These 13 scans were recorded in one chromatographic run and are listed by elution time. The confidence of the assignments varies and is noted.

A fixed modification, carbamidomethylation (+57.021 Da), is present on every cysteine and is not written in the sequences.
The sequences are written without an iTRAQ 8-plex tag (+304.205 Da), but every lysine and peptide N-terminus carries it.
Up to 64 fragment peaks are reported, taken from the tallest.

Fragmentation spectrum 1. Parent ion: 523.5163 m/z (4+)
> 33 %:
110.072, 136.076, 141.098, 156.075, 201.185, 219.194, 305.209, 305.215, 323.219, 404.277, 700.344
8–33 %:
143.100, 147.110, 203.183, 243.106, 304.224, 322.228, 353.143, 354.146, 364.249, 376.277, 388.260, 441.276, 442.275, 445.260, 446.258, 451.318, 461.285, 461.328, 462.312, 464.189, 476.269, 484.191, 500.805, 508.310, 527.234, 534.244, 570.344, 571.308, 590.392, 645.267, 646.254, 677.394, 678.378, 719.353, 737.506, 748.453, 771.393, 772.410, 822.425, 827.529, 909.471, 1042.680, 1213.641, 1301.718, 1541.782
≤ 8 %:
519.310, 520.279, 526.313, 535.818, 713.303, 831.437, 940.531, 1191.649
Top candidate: no peptide assigned

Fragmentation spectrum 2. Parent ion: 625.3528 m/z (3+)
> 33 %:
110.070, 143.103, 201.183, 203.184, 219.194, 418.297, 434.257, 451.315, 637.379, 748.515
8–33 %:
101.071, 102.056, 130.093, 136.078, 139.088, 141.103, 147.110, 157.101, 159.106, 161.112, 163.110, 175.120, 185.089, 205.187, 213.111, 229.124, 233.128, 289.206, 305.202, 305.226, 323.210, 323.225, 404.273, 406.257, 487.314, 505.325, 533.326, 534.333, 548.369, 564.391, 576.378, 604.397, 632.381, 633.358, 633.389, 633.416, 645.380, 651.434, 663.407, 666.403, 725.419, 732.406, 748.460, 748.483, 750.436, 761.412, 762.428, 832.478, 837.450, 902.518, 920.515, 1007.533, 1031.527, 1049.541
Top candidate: LSASSSSTTPSLK
Confidence: 95%
Modified residues: only the fixed ones | Chemical formula: C66[13C]14H140N20[15N]2O28 | Bond coverage: 8 of 12 | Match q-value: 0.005 | Source protein: Histidine--tRNA ligase, cytoplasmic (Ahy_A04g021479, A0A445DKF6) | Taxon: Arachis hypogaea
Explained peaks: y1 at 451.32 | y3 at 651.43 | y4 at 748.48 | b1 at 418.30 | b2 at 505.33 | b4 at 663.41 | b5 at 750.44 | b6 at 837.45 | y3-H2O at 633.42 | b2-H2O at 487.31 | b4-H2O at 645.38 | b5-H2O at 732.41 | b8-H2O at 1007.53 | a3 at 548.37

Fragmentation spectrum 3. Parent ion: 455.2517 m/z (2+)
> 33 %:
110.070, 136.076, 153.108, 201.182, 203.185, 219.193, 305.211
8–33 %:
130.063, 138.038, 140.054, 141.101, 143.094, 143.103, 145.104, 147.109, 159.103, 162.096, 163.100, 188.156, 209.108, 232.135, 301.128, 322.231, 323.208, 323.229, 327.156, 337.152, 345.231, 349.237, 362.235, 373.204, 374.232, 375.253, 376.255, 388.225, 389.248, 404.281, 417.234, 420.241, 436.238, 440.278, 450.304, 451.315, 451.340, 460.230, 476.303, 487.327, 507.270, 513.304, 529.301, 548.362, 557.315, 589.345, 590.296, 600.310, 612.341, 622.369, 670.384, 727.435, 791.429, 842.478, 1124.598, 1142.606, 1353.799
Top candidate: no confident match

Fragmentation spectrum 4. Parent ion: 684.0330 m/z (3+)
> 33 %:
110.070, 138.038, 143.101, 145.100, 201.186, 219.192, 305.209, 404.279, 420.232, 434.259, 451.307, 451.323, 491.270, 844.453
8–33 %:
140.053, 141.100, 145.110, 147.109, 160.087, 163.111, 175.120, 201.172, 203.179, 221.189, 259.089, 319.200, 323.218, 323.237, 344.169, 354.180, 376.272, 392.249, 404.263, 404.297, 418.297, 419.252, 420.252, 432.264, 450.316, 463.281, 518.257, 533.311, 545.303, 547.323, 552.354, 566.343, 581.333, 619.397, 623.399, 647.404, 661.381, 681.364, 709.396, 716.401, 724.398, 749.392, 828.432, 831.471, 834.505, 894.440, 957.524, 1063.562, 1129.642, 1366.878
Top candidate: no reliable match

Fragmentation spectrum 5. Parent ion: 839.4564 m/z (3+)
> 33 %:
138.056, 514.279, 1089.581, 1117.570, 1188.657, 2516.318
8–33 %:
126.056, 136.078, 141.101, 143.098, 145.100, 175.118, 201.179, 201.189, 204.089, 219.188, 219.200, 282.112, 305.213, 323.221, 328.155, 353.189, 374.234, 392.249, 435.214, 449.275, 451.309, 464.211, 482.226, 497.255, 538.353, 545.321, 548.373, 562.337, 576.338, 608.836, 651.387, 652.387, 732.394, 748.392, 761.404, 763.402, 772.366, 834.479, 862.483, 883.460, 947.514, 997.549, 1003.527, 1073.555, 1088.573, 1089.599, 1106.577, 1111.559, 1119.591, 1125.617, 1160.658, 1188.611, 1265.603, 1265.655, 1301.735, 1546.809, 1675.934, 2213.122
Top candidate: SGLGYTIVRPGPLEEEPGGQR
Confidence: 65%
Explained peaks: y1 at 175.12 | y5 at 514.28 | y7 at 772.37 | y10 at 1111.56 | y12 at 1265.60 | b1 at 392.25 | b2 at 449.28 | y5-NH3 at 497.26 | immonium Y at 136.08 | tag ion at 305.21

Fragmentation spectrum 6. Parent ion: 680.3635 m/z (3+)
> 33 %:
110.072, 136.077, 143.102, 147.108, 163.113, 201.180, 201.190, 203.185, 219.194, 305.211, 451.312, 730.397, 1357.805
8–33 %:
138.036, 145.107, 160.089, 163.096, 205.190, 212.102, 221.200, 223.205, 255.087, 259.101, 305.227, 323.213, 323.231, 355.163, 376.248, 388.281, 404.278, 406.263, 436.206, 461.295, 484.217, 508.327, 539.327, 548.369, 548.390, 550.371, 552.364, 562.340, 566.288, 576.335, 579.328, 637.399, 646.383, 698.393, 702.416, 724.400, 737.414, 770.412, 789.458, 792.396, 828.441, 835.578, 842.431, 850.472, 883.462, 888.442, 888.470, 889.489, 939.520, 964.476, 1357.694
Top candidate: not identified

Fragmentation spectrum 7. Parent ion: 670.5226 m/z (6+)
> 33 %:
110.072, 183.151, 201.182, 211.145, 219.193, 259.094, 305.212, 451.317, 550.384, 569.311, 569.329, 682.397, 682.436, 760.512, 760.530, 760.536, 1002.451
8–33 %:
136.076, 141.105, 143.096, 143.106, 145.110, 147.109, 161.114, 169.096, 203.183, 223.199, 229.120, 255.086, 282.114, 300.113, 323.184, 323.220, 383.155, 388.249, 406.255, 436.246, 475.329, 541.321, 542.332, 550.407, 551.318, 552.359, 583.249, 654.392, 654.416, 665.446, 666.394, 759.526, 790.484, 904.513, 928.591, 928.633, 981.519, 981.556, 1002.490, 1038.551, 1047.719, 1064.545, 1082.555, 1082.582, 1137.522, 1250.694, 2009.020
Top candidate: MHADQDYVEDPNQYNHVIIPLKPSGPK
Confidence: 40%
Explained peaks: y1 at 451.32 | b1 at 436.25 | b6 at 1002.45 | immonium H at 110.07 | immonium Y at 136.08 | tag ion at 305.21

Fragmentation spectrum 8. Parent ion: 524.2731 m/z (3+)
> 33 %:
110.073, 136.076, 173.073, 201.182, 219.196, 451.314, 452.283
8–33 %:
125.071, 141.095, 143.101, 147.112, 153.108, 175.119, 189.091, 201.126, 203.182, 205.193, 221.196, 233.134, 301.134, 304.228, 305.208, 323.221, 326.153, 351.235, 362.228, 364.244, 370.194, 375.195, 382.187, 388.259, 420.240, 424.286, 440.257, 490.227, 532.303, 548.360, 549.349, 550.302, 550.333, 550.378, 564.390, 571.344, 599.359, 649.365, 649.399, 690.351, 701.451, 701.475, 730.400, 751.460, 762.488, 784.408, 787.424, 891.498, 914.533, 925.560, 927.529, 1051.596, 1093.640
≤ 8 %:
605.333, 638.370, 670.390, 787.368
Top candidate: FFANPTVDAER
Confidence: 80%
Explained peaks: y1 at 175.12 | y3 at 375.20 | y4 at 490.23 | y6 at 690.35 | b1 at 452.28 | b2 at 599.36 | b3 at 670.39 | a1 at 424.29 | a2 at 571.34

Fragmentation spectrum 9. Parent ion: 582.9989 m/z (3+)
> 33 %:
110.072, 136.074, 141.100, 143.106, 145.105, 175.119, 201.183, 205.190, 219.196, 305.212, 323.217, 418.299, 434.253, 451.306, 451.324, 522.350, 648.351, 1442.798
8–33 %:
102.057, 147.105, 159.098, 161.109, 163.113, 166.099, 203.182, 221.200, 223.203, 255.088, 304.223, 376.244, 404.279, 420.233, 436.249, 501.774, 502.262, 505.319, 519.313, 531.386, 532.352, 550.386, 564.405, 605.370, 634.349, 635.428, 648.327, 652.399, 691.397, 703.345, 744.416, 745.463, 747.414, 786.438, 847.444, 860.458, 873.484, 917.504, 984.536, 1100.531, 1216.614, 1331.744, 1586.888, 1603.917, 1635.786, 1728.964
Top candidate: LLVDEATEQLRR
Confidence: 50%
Explained peaks: y1 at 175.12 | y7 at 873.48 | y8++ at 501.77 | y10 at 1216.61 | b1 at 418.30 | b2 at 531.39 | b4 at 745.46 | y8-H2O at 984.54 | y9-NH3 at 1100.53 | tag ion at 305.21

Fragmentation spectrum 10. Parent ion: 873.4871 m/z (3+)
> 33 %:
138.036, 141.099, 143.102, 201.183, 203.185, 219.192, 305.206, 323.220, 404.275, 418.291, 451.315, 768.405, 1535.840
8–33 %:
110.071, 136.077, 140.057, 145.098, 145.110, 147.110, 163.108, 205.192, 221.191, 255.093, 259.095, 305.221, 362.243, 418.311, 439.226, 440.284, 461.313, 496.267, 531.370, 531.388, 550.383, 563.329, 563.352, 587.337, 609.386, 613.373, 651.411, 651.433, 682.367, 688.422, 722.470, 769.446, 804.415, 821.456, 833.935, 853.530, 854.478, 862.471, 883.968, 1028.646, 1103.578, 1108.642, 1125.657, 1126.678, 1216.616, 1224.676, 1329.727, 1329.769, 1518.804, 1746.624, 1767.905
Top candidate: no confident match

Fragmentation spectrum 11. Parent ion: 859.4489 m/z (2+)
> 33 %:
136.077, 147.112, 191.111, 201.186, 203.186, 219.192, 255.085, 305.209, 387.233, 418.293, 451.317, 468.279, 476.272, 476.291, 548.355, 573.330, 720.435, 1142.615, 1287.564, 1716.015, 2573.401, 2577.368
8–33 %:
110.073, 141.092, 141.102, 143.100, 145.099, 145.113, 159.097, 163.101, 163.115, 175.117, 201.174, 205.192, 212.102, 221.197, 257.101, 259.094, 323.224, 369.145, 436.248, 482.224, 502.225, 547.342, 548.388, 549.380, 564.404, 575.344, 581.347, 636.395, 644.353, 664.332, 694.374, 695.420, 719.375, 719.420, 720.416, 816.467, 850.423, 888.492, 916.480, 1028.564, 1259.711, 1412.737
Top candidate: unknown

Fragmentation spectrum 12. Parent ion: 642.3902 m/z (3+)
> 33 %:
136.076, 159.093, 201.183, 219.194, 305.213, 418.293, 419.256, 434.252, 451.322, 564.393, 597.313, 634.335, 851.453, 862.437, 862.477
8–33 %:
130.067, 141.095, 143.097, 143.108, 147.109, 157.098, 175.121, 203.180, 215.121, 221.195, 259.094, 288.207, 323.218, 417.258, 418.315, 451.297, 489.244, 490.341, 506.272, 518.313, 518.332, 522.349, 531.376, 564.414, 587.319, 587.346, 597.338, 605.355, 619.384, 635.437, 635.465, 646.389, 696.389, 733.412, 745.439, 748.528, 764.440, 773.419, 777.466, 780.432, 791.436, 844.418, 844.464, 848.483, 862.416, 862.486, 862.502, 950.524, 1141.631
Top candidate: NVSWAITTLALK
Confidence: 98%
Modified residues: only the fixed ones | Chemical formula: C75[13C]14H149N21[15N]2O23 | Bond coverage: 9 of 11 | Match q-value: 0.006
Explained peaks: y1 at 451.32 | y2 at 564.39 | y3 at 635.44 | y4 at 748.53 | b1 at 419.26 | b2 at 518.33 | b3 at 605.36 | b4 at 791.44 | b5 at 862.48 | y11-NH3++ at 745.44 | b3-H2O at 587.35 | b4-H2O at 773.42 | b5-H2O at 844.46 | immonium W at 159.09 | tag ion at 305.21
Likely also present: ILDMASEDLGAPAYR, charge 3, m/z 642.67; its peaks: y1 at 175.12 | y4 at 506.27 | y6 at 634.34 | b5 at 848.48 | y8 at 862.44

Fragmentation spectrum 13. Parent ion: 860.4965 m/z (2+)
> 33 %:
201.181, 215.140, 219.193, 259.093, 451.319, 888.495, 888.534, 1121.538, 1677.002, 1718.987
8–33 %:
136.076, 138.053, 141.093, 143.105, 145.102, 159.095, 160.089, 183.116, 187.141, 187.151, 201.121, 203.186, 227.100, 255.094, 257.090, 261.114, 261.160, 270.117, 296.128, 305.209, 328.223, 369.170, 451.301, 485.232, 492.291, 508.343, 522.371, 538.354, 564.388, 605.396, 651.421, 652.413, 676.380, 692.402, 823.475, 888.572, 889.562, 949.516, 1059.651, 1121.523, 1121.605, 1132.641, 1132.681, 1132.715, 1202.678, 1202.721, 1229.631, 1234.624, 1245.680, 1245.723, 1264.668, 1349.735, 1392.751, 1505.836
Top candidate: unknown

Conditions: Source species: Arachis hypogaea. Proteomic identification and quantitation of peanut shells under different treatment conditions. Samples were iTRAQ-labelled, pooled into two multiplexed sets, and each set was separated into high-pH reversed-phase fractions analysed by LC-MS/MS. Sample conditions: run type: fraction series; material: shell; extract: high-pH reversed-phase peptide fraction; itraq channels: mixed treatment conditions. The digest was prepared with trypsin. Acquisition was done on TripleTOF 5600.